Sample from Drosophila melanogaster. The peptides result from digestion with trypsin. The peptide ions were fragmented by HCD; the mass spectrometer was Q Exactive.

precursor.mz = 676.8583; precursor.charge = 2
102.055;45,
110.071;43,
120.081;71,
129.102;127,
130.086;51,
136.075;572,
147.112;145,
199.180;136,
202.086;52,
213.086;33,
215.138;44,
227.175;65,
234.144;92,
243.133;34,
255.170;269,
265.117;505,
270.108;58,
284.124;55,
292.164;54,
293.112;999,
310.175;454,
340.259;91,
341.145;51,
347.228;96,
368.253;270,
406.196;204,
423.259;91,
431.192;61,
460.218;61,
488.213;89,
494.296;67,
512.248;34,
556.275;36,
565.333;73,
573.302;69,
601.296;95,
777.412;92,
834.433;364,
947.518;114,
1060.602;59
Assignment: YELIGPDAFISK
Confidence: secure, 99%
Formula: C64H97N13O19; Precursor error: -0.2 ppm; Share of listed intensity explained: 71%; Bonds covered: 9 of 11; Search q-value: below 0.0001; Measured neutral mass: 1351.702 Da
Peak annotations: Imm-E (102.055), Imm-F (120.081), y1-H2O (129.102), y1-NH3 (130.086), Imm-Y (136.075), y1 (147.112), internal LI-CO (199.180), internal PD (213.086), internal EL-CO (215.138), internal LI (227.175), y2 (234.144), internal EL (243.133), a2 (265.117), internal GPD (270.108), internal PDA (284.124), b2 (293.112), internal GPDA (341.145), y3 (347.228), b3 (406.196), internal PDAF (431.192), y4 (494.296), y5 (565.333), y7 (777.412), y8 (834.433), y9 (947.518), y10 (1060.602)